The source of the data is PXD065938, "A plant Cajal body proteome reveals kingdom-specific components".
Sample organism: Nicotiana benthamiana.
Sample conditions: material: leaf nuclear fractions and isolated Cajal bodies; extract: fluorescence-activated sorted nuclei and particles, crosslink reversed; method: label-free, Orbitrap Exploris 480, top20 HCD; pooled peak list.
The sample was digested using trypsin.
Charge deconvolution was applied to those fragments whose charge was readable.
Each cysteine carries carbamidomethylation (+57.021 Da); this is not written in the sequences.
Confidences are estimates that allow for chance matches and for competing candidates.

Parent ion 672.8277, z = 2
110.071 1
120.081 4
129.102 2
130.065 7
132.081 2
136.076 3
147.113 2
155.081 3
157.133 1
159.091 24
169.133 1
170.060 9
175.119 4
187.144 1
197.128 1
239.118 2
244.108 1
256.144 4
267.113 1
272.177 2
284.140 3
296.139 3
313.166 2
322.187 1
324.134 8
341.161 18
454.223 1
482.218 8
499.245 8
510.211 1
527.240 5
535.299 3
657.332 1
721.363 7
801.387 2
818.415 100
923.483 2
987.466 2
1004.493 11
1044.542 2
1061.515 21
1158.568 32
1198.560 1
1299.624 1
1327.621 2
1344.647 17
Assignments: 120.081: F immonium; 155.081: int(PG); 159.091: W immonium; 175.119: y1; 244.108: int(GW); 256.144: a2; 284.140: b2; 313.166: a3; 322.187: y2; 341.161: b3; 499.245: a4; 527.240: b4; 535.299: y4; 721.363: y6; 801.387: y7-NH3; 818.415: y7; 987.466: y8-NH3; 1004.493: y8; 1061.515: y9; 1158.568: y10; 1344.647: precursor
Match: WPGWPGENVFR, confident
Modified residues: none | Formula: C65H85N17O15 | Error: -0.2 ppm | Share of listed intensity explained: 80% | Cleavages seen: 8 of 10 | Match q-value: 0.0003 | Measured neutral mass: 1343.641 Da